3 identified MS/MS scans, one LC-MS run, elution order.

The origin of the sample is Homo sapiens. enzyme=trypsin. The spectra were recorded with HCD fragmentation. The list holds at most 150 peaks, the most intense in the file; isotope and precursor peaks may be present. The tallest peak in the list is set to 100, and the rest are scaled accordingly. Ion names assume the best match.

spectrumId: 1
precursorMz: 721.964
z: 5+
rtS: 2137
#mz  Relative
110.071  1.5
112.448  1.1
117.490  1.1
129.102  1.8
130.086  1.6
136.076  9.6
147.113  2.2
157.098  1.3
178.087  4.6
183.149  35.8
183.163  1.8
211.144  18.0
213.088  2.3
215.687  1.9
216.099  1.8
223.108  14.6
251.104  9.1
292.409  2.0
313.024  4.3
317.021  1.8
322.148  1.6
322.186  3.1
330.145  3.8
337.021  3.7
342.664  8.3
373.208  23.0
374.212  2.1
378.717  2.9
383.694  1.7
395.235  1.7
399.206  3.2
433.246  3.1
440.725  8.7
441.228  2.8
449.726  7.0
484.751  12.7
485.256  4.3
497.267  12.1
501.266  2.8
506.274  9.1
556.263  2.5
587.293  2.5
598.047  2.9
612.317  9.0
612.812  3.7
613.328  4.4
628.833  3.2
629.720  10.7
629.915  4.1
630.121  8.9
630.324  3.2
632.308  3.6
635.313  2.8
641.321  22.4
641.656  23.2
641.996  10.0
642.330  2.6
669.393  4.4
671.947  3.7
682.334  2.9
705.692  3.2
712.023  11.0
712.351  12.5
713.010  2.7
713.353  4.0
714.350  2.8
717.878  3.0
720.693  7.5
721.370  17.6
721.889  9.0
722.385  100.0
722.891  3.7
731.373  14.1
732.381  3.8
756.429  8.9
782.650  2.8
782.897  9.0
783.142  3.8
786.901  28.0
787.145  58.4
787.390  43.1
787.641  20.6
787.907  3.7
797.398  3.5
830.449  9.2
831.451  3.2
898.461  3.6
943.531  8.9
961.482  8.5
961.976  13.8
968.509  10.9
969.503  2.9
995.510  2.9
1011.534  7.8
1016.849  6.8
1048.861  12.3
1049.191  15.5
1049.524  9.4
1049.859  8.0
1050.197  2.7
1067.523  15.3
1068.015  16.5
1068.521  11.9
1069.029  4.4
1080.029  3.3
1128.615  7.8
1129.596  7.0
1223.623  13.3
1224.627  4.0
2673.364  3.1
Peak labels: 110.07 imm H, 129.10 y1-18, 130.09 y1-17, 136.08 imm Y, 147.11 y1, 223.11 a2, 251.10 b2, 330.15 b3-18, 373.21 y3, 374.21 y3 M+1, 378.72 y7^2, 484.75 y9^2, 485.26 y9^2 M+1, 556.26 int PPSHH, 641.32 y18^3, 641.66 y18^3 M+1, 642.00 y18^3 M+2, 642.33 y18^3 M+3, 669.39 y6, 712.02 y20^3, 712.35 y20^3 M+1, 756.43 y7, 961.48 y18^2, 961.98 y18^2 M+1, 968.51 y9, 1048.86 y29^3, 1049.19 y29^3 M+1, 1049.52 y29^3 M+2, 1049.86 y29^3 M+3, 1067.52 y20^2
Peptide matches:
* YSPIPPSHHQLTLPDPSHHGLHSTPDSPAKPEK picked at isotope +1 | 90%
Calculated monoisotopic mass: 3603.7859 Da
Order not shown by the fragments: Y1-S2, P3-I4, P5-L13, P14-D15, P16-T24, P25-D26, P28-K30, P31-E32

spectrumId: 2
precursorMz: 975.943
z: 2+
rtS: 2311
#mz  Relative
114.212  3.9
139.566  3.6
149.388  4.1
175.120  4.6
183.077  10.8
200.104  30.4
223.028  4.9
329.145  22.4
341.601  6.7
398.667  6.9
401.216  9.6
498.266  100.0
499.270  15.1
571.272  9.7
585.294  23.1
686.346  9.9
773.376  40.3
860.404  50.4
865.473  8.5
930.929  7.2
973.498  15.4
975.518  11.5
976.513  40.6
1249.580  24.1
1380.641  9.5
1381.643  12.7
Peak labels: 175.12 y1, 183.08 b2-17, 200.10 b2, 329.15 b3, 401.22 y3, 498.27 y4, 499.27 y4 M+1, 571.27 b5, 585.29 y5, 686.35 y6, 773.38 y7, 860.40 y8, 973.50 y9, 1249.58 y11, 1380.64 y12, 1381.64 y12 M+1
Peptide matches:
* AQELEMEM(+15.99)LSSTSPPER | 95%
* AQELEM(+15.99)EMLSSTSPPER | 5%
The fragments leave the site open.
Calculated monoisotopic mass: 1949.8710 Da
Order not shown by the fragments: A1-Q2, L4-E5, E7-M8, P15-E16

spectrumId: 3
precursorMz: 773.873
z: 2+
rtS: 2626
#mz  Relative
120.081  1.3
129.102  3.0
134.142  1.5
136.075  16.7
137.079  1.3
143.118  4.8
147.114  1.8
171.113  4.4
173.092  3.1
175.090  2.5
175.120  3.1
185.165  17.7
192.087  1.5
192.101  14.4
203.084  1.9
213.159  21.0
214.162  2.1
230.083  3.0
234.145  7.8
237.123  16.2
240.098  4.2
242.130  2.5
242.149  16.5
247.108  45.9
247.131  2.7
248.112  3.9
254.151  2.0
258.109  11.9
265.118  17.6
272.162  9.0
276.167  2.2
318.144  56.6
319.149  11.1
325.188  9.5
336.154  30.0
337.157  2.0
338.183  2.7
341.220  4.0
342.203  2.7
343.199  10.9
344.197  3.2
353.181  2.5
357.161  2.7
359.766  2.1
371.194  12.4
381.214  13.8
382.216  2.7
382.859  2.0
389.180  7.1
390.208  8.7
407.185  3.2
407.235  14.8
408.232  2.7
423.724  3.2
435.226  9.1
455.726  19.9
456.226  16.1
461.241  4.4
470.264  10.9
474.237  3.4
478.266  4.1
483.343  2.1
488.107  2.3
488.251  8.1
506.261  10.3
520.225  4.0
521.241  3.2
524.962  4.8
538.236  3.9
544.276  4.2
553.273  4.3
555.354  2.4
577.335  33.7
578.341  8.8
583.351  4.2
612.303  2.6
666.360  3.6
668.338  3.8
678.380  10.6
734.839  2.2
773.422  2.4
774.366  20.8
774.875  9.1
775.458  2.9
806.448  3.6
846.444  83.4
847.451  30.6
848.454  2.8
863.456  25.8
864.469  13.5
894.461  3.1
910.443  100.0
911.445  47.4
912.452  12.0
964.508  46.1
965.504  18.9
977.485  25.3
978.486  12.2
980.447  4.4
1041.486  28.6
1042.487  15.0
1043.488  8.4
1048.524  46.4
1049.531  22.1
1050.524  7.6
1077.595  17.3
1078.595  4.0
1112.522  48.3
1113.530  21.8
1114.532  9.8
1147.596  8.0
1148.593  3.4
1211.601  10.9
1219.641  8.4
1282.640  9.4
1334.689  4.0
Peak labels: 136.08 imm Y, 137.08 imm Y M+1, 143.12 int AV-28, 171.11 int AV, 173.09 int TA, 175.09 int AM-28, 175.12 y1, 203.08 int AM, 237.12 a2, 242.15 int AVA, 247.11 b2-18, 248.11 b2-18 M+1, 254.15 int TAV-18, 265.12 b2, 272.16 int TAV, 276.17 y2, 318.14 b3-18, 319.15 b3-18 M+1, 336.15 b3, 337.16 b3 M+1, 343.20 int TAVA, 390.21 y3, 423.72 y7-64^2, 435.23 b4, 455.73 y7^2, 456.23 y7^2 M+1, 478.27 a5, 488.25 b5-18, 506.26 b5, 521.24 y8^2, 538.24 int M(+15.99)LYN, 553.27 y4, 666.36 y5, 846.44 y7-64, 847.45 y7-64 M+1, 848.45 y7-64 M+2, 910.44 y7, 911.45 y7 M+1, 912.45 y7 M+2, 977.49 y8-64, 978.49 y8-64 M+1, 1041.49 y8, 1042.49 y8 M+1, 1043.49 y8 M+2, 1048.52 y9-64, 1049.53 y9-64 M+1, 1112.52 y9, 1113.53 y9 M+1, 1114.53 y9 M+2, 1147.60 y10-64, 1148.59 y10-64 M+1, 1211.60 y10, 1282.64 y11
Peptide matches:
* YTAVAMPM(+15.99)LYNTR | 99%
Calculated monoisotopic mass: 1545.7320 Da
Order not shown by the fragments: Y1-T2, P7-M8